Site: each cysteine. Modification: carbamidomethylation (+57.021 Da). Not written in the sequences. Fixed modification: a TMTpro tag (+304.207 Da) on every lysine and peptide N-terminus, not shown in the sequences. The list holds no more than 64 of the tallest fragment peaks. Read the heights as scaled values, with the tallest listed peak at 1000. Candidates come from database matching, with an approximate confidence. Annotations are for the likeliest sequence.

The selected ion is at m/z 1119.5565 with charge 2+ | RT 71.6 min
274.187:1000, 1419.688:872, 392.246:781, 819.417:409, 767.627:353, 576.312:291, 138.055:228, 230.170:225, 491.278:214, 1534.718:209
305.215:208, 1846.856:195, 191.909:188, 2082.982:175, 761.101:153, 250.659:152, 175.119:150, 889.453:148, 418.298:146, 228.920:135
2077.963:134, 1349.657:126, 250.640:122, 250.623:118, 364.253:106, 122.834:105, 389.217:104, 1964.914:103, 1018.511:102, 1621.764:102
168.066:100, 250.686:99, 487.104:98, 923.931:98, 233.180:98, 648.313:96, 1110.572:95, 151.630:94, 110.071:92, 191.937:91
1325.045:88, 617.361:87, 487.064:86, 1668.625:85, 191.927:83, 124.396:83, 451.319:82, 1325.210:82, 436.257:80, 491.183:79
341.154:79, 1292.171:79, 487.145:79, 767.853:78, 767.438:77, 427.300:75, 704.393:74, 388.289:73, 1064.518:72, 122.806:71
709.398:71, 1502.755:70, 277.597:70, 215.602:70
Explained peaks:
175.119,y1+
274.187,y2+
305.215,cleaved tag
364.253,a1+
389.217,y3+
392.246,b1+
617.361,b3+
648.313,y5+
704.393,b4+
767.853,y14++
819.417,b5+
889.453,y7+
923.931,y17++
1018.511,y8+
1064.518,b8+
1349.657,b11+
1419.688,y13+
1534.718,y14+
1621.764,y15+
1846.856,y17+
1964.914,b16+
Best candidate: SPQSN(deam)GTSGVEQICVDVR, 99%
Mods: deamidation on N5; Formula: C85[13C]7H153N25[15N]2O35S; Calculated monoisotopic mass: 2237.0919 Da; Explained intensity: 50%; Protein match: Neuronal membrane glycoprotein M6-b (Gpm6b, P35803)

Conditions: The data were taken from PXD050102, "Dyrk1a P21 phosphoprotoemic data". The sample was obtained from Mus musculus. The sample: material: whole brain; time: postnatal day 21; extract: phosphopeptide immunoaffinity enrichment. Digestion: trypsin. Fragmentation: HCD; instrument: Orbitrap Fusion.